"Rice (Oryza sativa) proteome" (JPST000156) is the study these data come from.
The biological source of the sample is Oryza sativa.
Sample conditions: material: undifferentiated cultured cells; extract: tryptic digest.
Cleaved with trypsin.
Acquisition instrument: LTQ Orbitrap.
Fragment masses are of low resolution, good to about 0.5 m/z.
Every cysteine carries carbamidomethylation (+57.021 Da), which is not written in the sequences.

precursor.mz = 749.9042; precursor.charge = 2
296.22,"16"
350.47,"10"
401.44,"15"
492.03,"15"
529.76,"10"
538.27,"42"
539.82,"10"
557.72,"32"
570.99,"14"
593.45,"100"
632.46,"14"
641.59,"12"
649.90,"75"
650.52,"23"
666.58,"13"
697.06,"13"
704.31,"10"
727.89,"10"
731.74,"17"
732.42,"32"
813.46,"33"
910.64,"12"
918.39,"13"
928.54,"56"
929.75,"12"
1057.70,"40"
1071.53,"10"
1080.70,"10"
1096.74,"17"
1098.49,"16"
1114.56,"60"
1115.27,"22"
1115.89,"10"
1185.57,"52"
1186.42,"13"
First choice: SLIAGEDFQHILR, secure, 99%
Modifications: none; Monoisotopic mass: 1497.7940 Da; Matched intensity: 67%; Bond coverage: 9 of 12; Observed mass: 1497.794 Da
Identified fragments:
| m/z | ion |
|---|---|
| 296.22 | b3-H2O |
| 401.44 | y3 |
| 529.76 | y8 2+ |
| 538.27 | y4 |
| 557.72 | y9 2+ |
| 593.45 | y10 2+ |
| 649.90 | y11 2+ |
| 666.58 | y5 |
| 813.46 | y6 |
| 928.54 | y7 |
| 1057.70 | y8 |
| 1098.49 | b10 |
| 1114.56 | y9 |
| 1185.57 | y10 |
| 1186.42 | y10 iso1 |